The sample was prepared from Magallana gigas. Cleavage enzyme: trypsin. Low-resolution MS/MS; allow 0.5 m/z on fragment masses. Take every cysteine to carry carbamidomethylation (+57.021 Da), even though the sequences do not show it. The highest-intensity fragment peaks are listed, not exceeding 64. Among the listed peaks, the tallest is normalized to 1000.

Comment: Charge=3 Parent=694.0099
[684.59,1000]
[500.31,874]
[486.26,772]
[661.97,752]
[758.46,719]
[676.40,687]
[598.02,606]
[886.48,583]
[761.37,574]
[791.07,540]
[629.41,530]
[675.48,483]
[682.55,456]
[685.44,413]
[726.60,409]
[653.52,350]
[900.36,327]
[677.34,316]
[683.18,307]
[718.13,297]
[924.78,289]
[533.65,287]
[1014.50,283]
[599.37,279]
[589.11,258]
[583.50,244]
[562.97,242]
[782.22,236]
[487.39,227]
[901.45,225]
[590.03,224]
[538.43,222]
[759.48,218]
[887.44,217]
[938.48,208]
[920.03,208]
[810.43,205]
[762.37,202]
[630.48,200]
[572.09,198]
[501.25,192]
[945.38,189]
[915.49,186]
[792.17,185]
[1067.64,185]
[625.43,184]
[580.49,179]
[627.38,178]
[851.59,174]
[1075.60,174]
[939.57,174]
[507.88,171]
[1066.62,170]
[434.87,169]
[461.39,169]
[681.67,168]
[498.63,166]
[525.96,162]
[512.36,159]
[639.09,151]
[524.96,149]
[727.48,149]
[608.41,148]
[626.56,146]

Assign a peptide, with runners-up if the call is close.
IQHGFLNQQQQEEPVER
Reliability: very strong

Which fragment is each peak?
m/z 500.31: y4
m/z 501.25: y4 isotope
m/z 507.88: y8(2+)
m/z 524.96: b9-H2O(2+)
m/z 572.09: y9(2+)
m/z 598.02: b10(2+)
m/z 629.41: y5
m/z 630.48: y5 isotope
m/z 661.97: b11(2+)
m/z 726.60: b12(2+)
m/z 758.46: y6
m/z 759.48: y6 isotope
m/z 791.07: b13(2+)
m/z 810.43: b7
m/z 851.59: y14(2+)
m/z 886.48: y7
m/z 887.44: y7 isotope
m/z 920.03: y15(2+)
m/z 938.48: b8
m/z 1014.50: y8
m/z 1066.62: b9

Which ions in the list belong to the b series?
b7, b8, b9, b10, b11, b12 and b13.

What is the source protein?
Coactosin-like protein (CGI_10006952, K1R3G2), residues 328 to 344; it is shared, with other genes numbering 2.

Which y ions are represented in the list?
y4, y5, y6, y7, y8, y9, y14 and y15.

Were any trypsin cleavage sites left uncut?
No missed sites.